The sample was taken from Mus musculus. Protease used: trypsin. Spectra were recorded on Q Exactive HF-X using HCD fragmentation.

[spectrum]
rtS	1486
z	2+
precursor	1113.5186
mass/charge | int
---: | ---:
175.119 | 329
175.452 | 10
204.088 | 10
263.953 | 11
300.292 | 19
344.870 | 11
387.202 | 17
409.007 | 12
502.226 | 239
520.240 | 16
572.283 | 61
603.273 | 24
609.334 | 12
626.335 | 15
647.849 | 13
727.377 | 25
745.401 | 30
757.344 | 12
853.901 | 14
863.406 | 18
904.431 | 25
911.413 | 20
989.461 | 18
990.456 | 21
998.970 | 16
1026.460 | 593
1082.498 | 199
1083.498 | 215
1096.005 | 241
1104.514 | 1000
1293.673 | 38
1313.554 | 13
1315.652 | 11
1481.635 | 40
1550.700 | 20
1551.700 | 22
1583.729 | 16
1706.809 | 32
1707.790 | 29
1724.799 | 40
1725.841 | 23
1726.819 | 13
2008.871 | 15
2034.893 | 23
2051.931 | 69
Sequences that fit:
- TERDTPGHGSGWAETPRTDR (90%)
Modifications: none; Precursor mass error: +0.8 ppm; Bonds covered: 6 of 19; From protein: Splicing factor 3B subunit 1 (Sf3b1, Q99NB9); Location: 299-318; Species: Mus musculus; Residues the ladder does not order: T1-R3, P6-G7, H8-E14, T15-D19
Explained peaks: 175.12: y1, 387.20: b3, 502.23: b4, 603.27: b5, 626.34: y5-H2O, 727.38: y6-H2O, 745.40: y6, 757.34: b7, 853.90: y16-H2O 2+, 911.41: y17-H2O 2+, 989.46: y18-H2O 2+, 1026.46: b19 2+, 1104.51: p-H2O 2+, 1481.64: b14, 1706.81: y16-H2O, 1707.79: y16-NH3, 1724.80: y16, 2034.89: b19-NH3, 2051.93: b19